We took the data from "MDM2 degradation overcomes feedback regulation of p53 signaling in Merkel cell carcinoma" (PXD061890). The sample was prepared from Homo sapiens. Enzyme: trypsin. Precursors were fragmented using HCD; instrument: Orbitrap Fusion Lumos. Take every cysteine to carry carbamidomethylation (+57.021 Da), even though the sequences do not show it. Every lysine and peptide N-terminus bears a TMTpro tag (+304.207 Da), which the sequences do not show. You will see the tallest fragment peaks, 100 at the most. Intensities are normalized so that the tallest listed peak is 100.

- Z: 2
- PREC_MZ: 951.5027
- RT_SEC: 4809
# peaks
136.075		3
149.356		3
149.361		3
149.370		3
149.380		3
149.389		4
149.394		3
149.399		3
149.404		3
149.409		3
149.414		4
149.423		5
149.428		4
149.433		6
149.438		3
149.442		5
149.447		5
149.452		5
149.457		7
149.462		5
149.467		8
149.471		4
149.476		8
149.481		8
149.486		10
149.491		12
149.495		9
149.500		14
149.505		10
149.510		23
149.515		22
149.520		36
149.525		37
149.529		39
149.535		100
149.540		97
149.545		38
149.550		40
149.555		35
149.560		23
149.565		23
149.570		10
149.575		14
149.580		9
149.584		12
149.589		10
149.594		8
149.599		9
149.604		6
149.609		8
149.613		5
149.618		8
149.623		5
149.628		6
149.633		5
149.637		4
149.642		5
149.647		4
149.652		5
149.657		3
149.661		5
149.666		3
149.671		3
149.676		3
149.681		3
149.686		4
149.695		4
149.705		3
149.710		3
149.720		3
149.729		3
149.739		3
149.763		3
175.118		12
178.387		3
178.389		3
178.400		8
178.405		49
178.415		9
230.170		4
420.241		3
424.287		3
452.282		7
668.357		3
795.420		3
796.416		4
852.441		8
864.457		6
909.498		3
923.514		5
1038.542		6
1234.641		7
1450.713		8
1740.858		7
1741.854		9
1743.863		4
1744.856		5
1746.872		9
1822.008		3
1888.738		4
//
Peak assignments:
175.118: y1
1450.713: y13
1234.641: y11
452.282: b1
864.457: y7
1038.542: b7
796.416: b5
424.287: a1
909.498: b6
136.075: imm Y
668.357: b3
Sequence: FSEGALEYLANLDR (90%)
Theoretical neutral mass: 1900.9855 Da
Matched intensity: 6%
Bonds covered: 6 of 13
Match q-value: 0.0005
From protein: Maestro heat-like repeat-containing protein family member 1 (MROH1, Q8NDA8)
Position in protein: 192-205
Taxon: Homo sapiens